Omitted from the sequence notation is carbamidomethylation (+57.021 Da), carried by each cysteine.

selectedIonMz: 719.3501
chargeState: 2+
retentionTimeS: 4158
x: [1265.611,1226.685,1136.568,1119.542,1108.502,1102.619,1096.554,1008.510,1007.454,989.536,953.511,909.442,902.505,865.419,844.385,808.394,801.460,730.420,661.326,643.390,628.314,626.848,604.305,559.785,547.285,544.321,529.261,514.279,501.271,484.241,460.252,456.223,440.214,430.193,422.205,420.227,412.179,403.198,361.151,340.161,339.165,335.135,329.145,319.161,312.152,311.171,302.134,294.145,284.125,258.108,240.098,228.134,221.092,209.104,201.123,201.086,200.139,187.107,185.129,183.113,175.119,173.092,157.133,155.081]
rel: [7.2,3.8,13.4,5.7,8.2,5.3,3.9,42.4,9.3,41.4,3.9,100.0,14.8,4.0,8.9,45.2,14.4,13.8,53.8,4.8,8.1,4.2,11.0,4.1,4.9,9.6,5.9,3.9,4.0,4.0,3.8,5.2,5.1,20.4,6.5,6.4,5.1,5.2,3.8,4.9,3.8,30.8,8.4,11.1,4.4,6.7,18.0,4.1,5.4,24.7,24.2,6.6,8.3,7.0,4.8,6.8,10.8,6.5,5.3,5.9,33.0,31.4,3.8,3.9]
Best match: TAEQVTFGGSGLDR [99%]
PTMs: none
Intensity explained: 63%
Bonds covered: 10 of 13
Organism: Ruegeria pomeroyi
Neutral mass: 1436.686 Da
Peak assignments:
y1 +R 175.119
y4 +GLD 460.252
y5 +S 547.285
y6 +G 604.305
y7 +G 661.326
y8 +F 808.394
y9 +T 909.442
y10 +V 1008.510
y11 +Q 1136.568
y12 +E 1265.611
b2 +TA 173.092
b3 +E 302.134
b4 +Q 430.193
b5 +V 529.261
y11-NH3 1119.542
y11-H2O++ 559.785
b2-H2O 155.081
b3-H2O 284.125
b4-H2O 412.179
int VT-H2O 183.113
int QV-CO 200.139
int AE 201.086
int VT 201.123
int QV 228.134
int EQ-H2O 240.098
int EQ 258.108
int AEQ 329.145

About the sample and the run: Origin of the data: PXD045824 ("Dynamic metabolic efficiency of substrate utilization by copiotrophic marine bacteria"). Species listed for the study: Alteromonas macleodii and Ruegeria pomeroyi DSS-3. Two copiotrophic marine bacteria, Ruegeria pomeroyi DSS-3 and Alteromonas macleodii MIT1002, were grown in batch culture on glucose, acetate, or both at equal carbon equivalents. Growth, uptake, respiration and gene and protein expression were followed through the growth cycle to understand determinants of bacterial growth and carbon use efficiency. Proteomes of biological triplicates were measured by label-free LC-MS/MS. Sample details: strain: DSS-3; material: cells; medium: acetate. The digesting enzyme was trypsin. Recorded on Orbitrap Fusion.